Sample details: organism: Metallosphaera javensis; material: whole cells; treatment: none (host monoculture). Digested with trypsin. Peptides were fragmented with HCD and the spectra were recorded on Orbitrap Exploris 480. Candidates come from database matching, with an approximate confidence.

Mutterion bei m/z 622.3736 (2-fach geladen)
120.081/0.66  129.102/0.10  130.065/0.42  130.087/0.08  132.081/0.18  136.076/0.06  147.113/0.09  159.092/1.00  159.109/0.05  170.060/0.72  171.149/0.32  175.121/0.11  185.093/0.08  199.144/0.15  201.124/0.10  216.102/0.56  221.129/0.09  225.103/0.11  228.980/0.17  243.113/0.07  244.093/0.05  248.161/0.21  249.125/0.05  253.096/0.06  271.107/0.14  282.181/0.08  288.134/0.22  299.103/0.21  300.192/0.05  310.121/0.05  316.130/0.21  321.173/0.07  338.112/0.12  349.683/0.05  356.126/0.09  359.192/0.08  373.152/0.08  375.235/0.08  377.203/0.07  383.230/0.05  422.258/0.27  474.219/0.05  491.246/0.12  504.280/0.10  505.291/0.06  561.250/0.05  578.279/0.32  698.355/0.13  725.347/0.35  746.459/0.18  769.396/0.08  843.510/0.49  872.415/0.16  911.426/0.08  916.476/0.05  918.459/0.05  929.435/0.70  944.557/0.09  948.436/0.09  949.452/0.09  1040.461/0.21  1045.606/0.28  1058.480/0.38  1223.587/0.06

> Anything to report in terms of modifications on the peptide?
No, there is none to report.

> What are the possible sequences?
VVTTPPIVVYR 99%

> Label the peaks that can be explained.
136.076 imm. Y, 171.149 a2+, 175.121 y1+, 199.144 b2+, 282.181 b3-H2O+, 300.192 b3+, 383.230 b4-H2O+, 422.258 y7++, 746.459 y6+, 843.510 y7+, 944.557 y8+, 1045.606 y9+